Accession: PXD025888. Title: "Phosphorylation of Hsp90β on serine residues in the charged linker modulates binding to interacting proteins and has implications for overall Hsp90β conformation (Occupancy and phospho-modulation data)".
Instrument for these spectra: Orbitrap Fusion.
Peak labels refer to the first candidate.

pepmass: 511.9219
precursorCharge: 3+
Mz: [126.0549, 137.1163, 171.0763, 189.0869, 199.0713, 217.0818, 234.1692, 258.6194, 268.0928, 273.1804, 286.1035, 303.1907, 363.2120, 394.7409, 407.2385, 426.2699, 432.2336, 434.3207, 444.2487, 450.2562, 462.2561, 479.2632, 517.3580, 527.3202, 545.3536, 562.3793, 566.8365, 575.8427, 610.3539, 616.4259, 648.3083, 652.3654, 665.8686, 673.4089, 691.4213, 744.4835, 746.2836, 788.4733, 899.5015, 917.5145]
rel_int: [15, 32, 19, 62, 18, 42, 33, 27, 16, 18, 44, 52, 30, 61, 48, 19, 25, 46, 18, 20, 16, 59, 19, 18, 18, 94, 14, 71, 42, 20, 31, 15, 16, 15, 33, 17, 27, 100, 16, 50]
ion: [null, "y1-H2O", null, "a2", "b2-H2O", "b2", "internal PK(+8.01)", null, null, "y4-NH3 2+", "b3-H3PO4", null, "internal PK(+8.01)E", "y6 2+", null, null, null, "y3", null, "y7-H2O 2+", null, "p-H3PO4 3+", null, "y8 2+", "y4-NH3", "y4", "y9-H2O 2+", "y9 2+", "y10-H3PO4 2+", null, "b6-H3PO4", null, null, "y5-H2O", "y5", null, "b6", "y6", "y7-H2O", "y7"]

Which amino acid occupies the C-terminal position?
K = lysine.

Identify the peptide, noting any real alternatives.
1) SES(+79.97)PK(+8.01)EPEQLR(+10.01)K(+8.01), 98%